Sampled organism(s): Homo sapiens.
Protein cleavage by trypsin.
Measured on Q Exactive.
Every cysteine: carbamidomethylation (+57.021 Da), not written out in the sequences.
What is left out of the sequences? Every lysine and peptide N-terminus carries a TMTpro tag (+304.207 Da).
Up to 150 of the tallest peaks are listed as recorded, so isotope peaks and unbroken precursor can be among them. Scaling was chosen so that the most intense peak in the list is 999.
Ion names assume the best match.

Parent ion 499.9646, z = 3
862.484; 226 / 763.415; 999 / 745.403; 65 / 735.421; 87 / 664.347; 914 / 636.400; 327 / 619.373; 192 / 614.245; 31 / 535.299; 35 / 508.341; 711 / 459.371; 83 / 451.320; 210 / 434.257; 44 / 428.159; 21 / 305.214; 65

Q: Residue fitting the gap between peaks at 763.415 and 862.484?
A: The two peaks differ by 99.069; this matches valine (V), residue mass 99.068.

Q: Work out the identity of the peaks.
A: y1 (451.320), y2 (508.341), y3 (636.400), b1 (434.257), b2 (535.299), b3 (664.347), b4 (763.415), b5 (862.484), y3-NH3 (619.373), b4-H2O (745.403), a4 (735.421), tag ion (305.214)

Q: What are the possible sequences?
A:
#1 ETEVVQGK (prob. 99%)

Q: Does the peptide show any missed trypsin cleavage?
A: None were missed.

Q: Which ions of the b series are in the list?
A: b1, b2, b3, b4 and b5.

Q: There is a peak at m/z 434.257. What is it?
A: Peak m/z 434.257 -> b1: the first residue (E), charge 1+.

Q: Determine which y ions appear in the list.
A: y1, y2 and y3.